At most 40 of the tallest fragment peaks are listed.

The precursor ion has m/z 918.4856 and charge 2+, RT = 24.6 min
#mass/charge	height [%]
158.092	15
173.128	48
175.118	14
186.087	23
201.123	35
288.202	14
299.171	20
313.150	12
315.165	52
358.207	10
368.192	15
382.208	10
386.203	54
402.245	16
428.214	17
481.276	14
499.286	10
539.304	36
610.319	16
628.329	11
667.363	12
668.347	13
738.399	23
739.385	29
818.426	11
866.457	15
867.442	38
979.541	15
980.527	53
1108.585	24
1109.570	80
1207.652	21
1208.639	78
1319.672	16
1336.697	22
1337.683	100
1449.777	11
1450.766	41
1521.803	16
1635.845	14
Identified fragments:
* 175.118 = y1
* 288.202 = y2
* 402.245 = y3
* 539.304 = y4
* 667.363 = y5
* 738.399 = y6
* 867.442 = y7
* 980.527 = y8
* 1109.570 = y9
* 1208.639 = y10
* 1337.683 = y11
* 1450.766 = y12
* 1521.803 = y13
* 1635.845 = y14
* 818.426 = y14²⁺
* 201.123 = b2
* 315.165 = b3
* 386.203 = b4
* 499.286 = b5
* 628.329 = b6
* 158.092 = y1-NH3
* 1319.672 = y11-H2O
* 368.192 = b4-H2O
* 481.276 = b5-H2O
* 610.319 = b6-H2O
* 173.128 = a2
* 358.207 = a4
* 186.087 = int. NA
* 299.171 = int. NAL
* 428.214 = int. NALE
Best candidate: TVNALEVELQ(deam)AQHNLR - low, 50%; TVNALEVELQAQ(deam)HNLR - low, 45%
Measured neutral mass: 1834.957 Da

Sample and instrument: Taxon: Mus musculus. Experimental condition: treatment: anti-MCCA antibody pull-down. Protease used: trypsin. Spectra were acquired by HCD fragmentation; the instrument was Q Exactive.